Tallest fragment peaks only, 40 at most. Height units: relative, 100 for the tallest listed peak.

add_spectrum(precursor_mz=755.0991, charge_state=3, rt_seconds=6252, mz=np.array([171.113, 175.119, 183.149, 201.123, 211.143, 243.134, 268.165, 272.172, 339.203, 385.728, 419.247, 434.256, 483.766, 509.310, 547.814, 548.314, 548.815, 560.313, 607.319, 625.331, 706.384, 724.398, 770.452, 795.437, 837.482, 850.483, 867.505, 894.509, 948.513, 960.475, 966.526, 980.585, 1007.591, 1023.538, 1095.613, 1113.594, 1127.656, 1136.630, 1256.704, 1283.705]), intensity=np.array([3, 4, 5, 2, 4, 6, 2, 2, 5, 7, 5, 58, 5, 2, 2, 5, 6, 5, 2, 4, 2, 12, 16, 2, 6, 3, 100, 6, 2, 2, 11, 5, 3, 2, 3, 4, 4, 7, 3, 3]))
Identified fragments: {"175.119": "y1", "560.313": "y5", "770.452": "y7", "385.728": "y7(2+)", "867.505": "y8", "434.256": "y8(2+)", "980.585": "y9", "1127.656": "y10", "1256.704": "y11", "171.113": "b2", "268.165": "b3", "509.310": "b5", "724.398": "b8", "795.437": "b9", "894.509": "b10", "1007.591": "b11", "1136.630": "b12", "1283.705": "b13", "850.483": "y8-NH3", "548.314": "b6-H2O", "706.384": "b8-H2O", "183.149": "IP-CO internal", "201.123": "TV internal", "211.143": "IP internal", "243.134": "IE internal", "339.203": "PIQ internal"}
Candidate: GIPIQGGTAVIEFLPPITVGQR
Posterior probability: 0.99
Mods: none
Formula: C104H171N27O29
Share of listed intensity explained: 83%
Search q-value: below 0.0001
Protein match: 1-acyl-sn-glycerol-3-phosphate acyltransferase (Pden_2015, A1B3L3)
Protein positions: 204-225
Organism: Paracoccus denitrificans
Neutral mass: 2262.275 Da
Residues whose order the peaks leave open: G1-I2, I4-Q5, G6-T8, P16-I17, T18-Q21

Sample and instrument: Sample organism: Paracoccus denitrificans SD1. Recorded for this sample: material: cells. The peptides come from proteins digested with trypsin. Precursors were fragmented using HCD; instrument: Orbitrap Exploris 480.